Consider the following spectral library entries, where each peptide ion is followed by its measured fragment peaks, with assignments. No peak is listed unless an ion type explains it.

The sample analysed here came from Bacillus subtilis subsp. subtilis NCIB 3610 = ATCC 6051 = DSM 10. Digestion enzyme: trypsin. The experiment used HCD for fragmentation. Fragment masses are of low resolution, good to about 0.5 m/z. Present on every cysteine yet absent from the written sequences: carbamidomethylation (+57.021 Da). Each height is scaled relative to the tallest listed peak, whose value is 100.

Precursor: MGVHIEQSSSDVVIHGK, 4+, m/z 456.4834
204.20 26 y2
213.27 9 b4^2+
277.30 16 y5^2+
326.95 21 y6^2+
341.28 97 y3
384.45 11 y7^2+
398.44 14 b7^2+
407.21 18 b4-H2O
425.30 21 b4
427.90 17 y8^2+
436.24 6 y4-H2O
441.93 10 b8^2+
454.25 84 y4
471.54 10 y9^2+
514.76 8 y10^2+
536.22 21 y5-NH3
537.24 6 y5-NH3 iso1
538.30 15 b5
553.36 100 y5
554.54 26 y5 iso1
586.49 13 b11^2+
652.29 27 y6
653.33 9 y6 iso1
667.22 17 b6
668.19 6 b6 iso1
767.32 23 y7
795.30 12 b7
796.38 6 b7 iso1
854.42 20 y8
855.59 10 y8 iso1
882.40 8 b8
941.43 6 y9
1171.45 11 b11
1172.63 8 b11 iso1
Conf.: high, 99%

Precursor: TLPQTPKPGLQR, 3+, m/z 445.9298
215.18 21 b2
285.63 31 y5^2+
374.70 51 y10^3+ or b7-H2O^2+
398.31 8 y7^2+
448.97 26 y8^2+
473.15 10 y4
512.94 10 y9^2+
552.24 16 y5-H2O or y10-H2O^2+
561.50 100 y10^2+
570.28 40 y5
571.31 11 y5 iso1
795.35 46 y7
796.38 20 y7 iso1
896.49 17 y8
897.51 11 y8 iso1
Conf.: high, 99%

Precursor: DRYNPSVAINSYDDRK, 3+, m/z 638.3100
303.09 44 y2
367.07 48 b6^2+
418.12 64 y3
509.14 54 b9^2+
531.17 84 b4-H2O
533.10 27 y4
549.11 85 b4
550.17 27 b4 iso1
696.22 33 y5
715.14 49 b6-H2O
733.18 100 b6
783.18 75 y6
784.29 33 y6 iso1
832.20 86 b7
833.38 35 b7 iso1
880.26 38 y7-NH3
897.20 84 y7
898.28 57 y7 iso1
903.26 94 b8
904.20 44 b8 iso1
Conf.: high, 99%